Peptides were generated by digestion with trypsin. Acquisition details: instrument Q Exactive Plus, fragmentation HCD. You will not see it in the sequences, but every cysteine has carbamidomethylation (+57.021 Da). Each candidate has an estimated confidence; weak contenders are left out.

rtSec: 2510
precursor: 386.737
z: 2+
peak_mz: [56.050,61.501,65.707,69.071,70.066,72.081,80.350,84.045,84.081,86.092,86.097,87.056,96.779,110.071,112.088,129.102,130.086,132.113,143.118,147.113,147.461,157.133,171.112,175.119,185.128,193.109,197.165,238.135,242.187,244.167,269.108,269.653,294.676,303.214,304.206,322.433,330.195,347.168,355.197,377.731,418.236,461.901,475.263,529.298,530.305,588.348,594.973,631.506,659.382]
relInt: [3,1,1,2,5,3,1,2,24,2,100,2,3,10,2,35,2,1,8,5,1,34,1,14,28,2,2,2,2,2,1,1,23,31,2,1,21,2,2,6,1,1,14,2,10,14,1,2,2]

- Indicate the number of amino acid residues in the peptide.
  7 residues long.

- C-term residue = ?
  R (arginine).

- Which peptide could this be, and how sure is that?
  {"IALGDKR": "99%"}

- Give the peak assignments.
  L/I immonium 86.097
a2+ 157.133
y2+ 303.214
b2+ 185.128
K-NH3 immonium 84.081
y5++ 294.676
y6++ 330.195
y4+ 475.263
y5+ 588.348
y1+ 175.119
internal LG-CO 143.118
parent-H2O++ 377.731
y4++ 238.135
y6+ 659.382
R-NH3 immonium 112.088
internal LG 171.112
y3+ 418.236

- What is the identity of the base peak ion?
  Identity of m/z 86.097: L/I immonium - the immonium ion of leucine or isoleucine.

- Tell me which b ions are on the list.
  b2.

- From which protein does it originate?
  Histidine biosynthesis bifunctional protein HisB (hisB, Q9S5G5, Escherichia coli), residues 245 to 251.

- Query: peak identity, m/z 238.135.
  m/z 238.135 is assigned as y4++, that is, the last 4 residues (GDKR), charge 2+.